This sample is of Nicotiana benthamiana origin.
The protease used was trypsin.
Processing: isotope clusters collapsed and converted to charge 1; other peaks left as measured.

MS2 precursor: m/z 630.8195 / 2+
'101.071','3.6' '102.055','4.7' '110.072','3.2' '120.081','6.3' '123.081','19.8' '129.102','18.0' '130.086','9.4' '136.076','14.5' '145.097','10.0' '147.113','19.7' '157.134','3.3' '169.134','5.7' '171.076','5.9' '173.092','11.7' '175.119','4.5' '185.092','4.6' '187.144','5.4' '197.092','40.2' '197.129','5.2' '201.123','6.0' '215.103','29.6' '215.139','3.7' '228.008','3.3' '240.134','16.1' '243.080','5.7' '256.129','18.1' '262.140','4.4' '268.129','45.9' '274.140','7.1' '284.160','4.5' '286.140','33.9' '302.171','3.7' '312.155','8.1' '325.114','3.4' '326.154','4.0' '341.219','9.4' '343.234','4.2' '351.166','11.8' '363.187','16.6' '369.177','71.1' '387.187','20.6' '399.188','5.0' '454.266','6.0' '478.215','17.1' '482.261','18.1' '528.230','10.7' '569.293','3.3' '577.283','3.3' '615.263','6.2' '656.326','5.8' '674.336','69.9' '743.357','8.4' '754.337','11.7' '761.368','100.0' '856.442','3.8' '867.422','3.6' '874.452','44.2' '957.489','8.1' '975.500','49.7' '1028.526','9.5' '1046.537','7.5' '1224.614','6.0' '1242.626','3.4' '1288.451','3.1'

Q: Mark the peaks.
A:
147.113,y1
262.140,y2
363.187,y3
478.215,y4
577.283,y5
674.336,y6
761.368,y7
874.452,y8
975.500,y9
1046.537,y10
215.103,b2
286.140,b3
387.187,b4
129.102,y1-18
130.086,y1-17
656.326,y6-18
743.357,y7-18
856.442,y8-18
957.489,y9-18
1028.526,y10-18
197.092,b2-18
268.129,b3-18
369.177,b4-18
482.261,b5-18
569.293,b6-18
145.097,internal TA-28
169.134,internal PV-28
173.092,internal TA
185.092,internal SP
187.144,internal TL-28
197.129,internal PV
201.123,internal LS
215.139,internal TL
256.129,internal TAT-18
274.140,internal TAT
284.160,internal SPV
302.171,internal TLS
312.155,internal PVD
399.188,internal SPVD
528.230,internal PVDTD

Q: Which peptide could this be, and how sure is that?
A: [Acetyl]-ATATLSPVDTDK - 99%

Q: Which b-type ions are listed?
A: b2, b3 and b4.

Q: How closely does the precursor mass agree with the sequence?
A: The deviation from the calculated m/z of 630.8195 is -0.1 ppm.

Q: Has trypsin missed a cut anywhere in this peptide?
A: The peptide contains none.

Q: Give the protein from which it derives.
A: UTP--glucose-1-phosphate uridylyltransferase (LOC104220544, A0A1U7VPA2, Nicotiana sylvestris), residues 2 to 13 (not unique: other genes encoding it, 2).